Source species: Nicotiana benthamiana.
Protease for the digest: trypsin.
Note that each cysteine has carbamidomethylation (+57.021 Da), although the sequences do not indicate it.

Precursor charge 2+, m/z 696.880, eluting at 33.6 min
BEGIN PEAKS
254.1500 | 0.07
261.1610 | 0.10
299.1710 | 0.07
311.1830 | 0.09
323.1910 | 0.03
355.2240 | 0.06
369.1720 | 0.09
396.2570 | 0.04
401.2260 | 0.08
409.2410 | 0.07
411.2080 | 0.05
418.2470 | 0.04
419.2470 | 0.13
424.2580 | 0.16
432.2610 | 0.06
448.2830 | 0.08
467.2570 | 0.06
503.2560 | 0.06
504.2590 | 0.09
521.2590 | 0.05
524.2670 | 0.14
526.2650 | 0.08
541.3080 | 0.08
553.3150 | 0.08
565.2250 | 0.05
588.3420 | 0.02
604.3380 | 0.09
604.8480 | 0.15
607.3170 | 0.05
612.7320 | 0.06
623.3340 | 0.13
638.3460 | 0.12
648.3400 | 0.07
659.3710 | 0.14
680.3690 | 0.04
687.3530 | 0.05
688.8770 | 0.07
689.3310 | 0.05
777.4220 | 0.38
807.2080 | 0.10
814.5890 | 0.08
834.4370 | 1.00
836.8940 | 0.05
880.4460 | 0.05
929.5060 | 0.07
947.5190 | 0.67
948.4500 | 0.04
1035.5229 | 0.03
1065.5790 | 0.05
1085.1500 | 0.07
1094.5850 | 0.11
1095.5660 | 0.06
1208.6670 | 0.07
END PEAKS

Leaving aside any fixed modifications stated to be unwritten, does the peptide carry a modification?
No modification to report.

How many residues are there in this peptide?
Residues: 13.

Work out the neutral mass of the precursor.
1391.745 Da, found by subtracting 1.00728 from the m/z and multiplying the difference by 2.

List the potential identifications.
GQLFIGPGVDVYK, high

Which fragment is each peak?
254.1500,internal PGV
261.1610,internal LF
299.1710,b3
409.2410,y3
524.2670,y4
541.3080,b5-H2O
604.3380,y11^2
623.3340,y5
659.3710,y12-H2O^2
680.3690,y6
777.4220,y7
834.4370,y8
929.5060,y9-H2O
947.5190,y9
1065.5790,b11-H2O
1094.5850,y10

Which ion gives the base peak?
m/z 834.4370 is y8: the last 8 residues (GPGVDVYK), charge 1+.